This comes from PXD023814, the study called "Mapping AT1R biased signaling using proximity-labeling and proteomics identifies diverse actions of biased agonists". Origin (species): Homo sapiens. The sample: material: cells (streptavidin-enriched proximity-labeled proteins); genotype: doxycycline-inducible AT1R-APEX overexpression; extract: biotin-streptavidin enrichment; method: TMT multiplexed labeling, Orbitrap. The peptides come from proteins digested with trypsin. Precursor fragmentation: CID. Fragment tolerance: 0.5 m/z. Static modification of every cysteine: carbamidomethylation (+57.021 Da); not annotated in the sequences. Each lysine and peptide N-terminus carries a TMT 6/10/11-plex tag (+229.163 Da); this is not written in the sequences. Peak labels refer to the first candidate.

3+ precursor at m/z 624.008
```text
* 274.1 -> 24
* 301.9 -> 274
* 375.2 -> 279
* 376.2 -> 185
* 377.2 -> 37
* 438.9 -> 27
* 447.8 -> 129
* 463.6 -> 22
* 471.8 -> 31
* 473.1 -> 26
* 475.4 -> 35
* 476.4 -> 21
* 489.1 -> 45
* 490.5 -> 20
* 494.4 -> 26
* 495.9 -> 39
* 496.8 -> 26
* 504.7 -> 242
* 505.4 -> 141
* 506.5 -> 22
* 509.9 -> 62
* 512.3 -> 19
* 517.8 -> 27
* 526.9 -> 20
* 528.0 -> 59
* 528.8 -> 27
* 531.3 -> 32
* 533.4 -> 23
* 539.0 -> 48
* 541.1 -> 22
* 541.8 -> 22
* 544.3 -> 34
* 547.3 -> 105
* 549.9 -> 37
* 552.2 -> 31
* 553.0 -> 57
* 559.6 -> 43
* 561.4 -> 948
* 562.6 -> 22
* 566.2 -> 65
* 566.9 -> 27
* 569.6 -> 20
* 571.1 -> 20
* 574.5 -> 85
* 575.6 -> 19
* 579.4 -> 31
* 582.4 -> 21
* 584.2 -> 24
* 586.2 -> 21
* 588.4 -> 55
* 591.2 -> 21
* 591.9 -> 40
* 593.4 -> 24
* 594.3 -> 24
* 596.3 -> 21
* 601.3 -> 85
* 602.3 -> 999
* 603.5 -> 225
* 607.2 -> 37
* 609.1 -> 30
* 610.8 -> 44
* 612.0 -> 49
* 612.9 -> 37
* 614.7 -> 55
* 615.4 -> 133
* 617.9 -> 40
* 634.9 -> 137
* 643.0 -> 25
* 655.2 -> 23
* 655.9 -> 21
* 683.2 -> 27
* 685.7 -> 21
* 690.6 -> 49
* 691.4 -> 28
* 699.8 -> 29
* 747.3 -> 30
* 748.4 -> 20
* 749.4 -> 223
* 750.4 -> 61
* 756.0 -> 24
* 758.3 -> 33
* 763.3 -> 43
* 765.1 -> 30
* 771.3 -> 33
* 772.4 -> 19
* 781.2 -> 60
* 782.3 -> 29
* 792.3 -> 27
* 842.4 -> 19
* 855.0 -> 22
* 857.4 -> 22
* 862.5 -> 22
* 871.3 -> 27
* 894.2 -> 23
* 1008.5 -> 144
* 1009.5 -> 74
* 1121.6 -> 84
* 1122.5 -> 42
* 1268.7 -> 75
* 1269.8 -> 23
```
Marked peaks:
m/z 301.9: y3++
m/z 375.2: y4++
m/z 447.8: b6++
m/z 504.7: b7++
m/z 505.4: y2
m/z 506.5: y2 isotope
m/z 547.3: b3
m/z 561.4: b8++
m/z 602.3: y3
m/z 603.5: y3 isotope
m/z 634.9: b9++
m/z 749.4: y4
m/z 750.4: y4 isotope
m/z 781.2: b5
m/z 782.3: b5 isotope
m/z 862.5: y5
m/z 1008.5: b7
m/z 1009.5: b7 isotope
m/z 1121.6: b8
m/z 1122.5: b8 isotope
m/z 1268.7: b9
m/z 1269.8: b9 isotope
Candidate sequences:
- DSDSFLNIFPEK: very high
Formula: C80[13C]8H134N16[15N]2O26
Theoretical neutral mass: 1868.9926 Da
Backbone bonds with an ion: 7 of 11
Protein's organism: Homo sapiens
Precursor neutral mass: 1869.002 Da